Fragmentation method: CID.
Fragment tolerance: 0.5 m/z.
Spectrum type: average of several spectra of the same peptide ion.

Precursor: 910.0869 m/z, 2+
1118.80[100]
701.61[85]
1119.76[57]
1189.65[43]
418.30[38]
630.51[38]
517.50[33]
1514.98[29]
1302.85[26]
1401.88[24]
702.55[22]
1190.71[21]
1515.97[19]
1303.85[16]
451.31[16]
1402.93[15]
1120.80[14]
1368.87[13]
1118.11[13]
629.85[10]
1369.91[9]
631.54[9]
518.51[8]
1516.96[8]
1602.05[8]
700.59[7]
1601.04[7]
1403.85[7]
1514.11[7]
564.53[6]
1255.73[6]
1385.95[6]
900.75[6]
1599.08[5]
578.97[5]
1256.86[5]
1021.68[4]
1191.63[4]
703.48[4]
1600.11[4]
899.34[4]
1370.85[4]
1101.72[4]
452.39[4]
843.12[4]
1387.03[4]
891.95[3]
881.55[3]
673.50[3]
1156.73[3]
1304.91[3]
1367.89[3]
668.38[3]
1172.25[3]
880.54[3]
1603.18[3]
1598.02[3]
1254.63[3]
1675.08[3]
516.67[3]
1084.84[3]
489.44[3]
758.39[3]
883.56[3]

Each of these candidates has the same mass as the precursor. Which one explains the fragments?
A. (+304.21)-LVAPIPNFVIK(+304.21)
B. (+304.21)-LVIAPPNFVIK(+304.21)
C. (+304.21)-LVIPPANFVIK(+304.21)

B, sequence (+304.21)-LVIAPPNFVIK(+304.21).

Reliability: almost certain
Peak annotations: 418.30 -> b1, 451.31 -> y1, 452.39 -> y1 isotope, 489.44 -> a2, 517.50 -> b2, 518.51 -> b2 isotope, 564.53 -> y2, 630.51 -> b3, 631.54 -> b3 isotope, 673.50 -> a4, 701.61 -> y10++ or b4, 1021.68 -> y6, 1101.72 -> y7-NH3, 1118.80 -> y7, 1119.76 -> y7 isotope, 1156.73 -> b8, 1189.65 -> y8, 1190.71 -> y8 isotope, 1255.73 -> b9, 1256.86 -> b9 isotope, 1302.85 -> y9, 1303.85 -> y9 isotope, 1368.87 -> b10, 1369.91 -> b10 isotope, 1401.88 -> y10, 1402.93 -> y10 isotope